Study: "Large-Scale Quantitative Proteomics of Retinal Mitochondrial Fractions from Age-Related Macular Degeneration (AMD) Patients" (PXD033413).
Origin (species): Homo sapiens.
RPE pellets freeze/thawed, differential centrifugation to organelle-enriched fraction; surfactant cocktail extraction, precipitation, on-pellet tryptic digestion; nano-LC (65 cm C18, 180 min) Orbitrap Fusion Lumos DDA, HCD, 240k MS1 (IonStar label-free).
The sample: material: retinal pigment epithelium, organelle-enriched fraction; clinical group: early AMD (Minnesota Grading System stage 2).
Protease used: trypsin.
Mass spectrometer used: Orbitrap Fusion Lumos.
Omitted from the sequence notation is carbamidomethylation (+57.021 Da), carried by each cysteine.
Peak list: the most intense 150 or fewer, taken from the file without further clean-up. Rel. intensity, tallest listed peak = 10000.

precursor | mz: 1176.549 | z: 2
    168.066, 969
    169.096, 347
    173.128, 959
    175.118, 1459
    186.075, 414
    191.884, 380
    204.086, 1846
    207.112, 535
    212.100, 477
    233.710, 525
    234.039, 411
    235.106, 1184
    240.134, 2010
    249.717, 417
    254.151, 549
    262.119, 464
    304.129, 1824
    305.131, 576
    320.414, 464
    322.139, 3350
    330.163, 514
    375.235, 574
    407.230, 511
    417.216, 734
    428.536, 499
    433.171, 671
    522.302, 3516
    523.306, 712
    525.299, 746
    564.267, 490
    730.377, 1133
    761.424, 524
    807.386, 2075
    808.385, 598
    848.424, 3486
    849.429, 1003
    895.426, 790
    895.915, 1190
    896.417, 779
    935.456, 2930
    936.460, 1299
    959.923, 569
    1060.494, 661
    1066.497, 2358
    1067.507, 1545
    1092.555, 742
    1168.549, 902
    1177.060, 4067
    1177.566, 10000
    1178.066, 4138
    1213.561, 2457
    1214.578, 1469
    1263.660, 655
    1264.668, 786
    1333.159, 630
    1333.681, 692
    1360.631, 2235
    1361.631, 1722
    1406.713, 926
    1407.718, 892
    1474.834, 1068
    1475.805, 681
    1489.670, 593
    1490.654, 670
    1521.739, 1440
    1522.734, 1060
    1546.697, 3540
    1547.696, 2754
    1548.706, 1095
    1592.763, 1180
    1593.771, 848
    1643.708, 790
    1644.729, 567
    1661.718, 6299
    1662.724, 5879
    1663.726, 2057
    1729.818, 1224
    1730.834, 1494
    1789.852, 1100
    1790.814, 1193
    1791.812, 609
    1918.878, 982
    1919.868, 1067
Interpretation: YASIEKNGEFFMSPNDFVTR (0.99)
Modified residues: none | Formula: C106H154N26O33S | Monoisotopic mass: 2351.0892 Da | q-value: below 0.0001 | From protein: Electrogenic aspartate/glutamate antiporter SLC25A13, mitochondrial (SLC25A13, Q9UJS0) | Measured neutral mass: 2351.083 Da | Order taken from the database: Y1-A2, I4-E5, K6-N7, P14-D16, V18-T19
Fragment ions: 175.118 -> y(1), 207.112 -> a(2), 212.100 -> PN internal, 235.106 -> b(2), 304.129 -> b(3)-H2O, 305.131 -> b(3)-H2O iso1, 322.139 -> b(3), 330.163 -> SIE internal, 375.235 -> y(3), 417.216 -> b(4)-H2O, 522.302 -> y(4), 523.306 -> y(4) iso1, 564.267 -> b(5), 848.424 -> y(7), 849.429 -> y(7) iso1, 935.456 -> y(8), 936.460 -> y(8) iso1, 1066.497 -> y(9), 1067.507 -> y(9) iso1, 1213.561 -> y(10), 1360.631 -> y(11), 1361.631 -> y(11) iso1, 1489.670 -> y(12), 1546.697 -> y(13), 1547.696 -> y(13) iso1, 1548.706 -> y(13) iso2, 1643.708 -> y(14)-NH3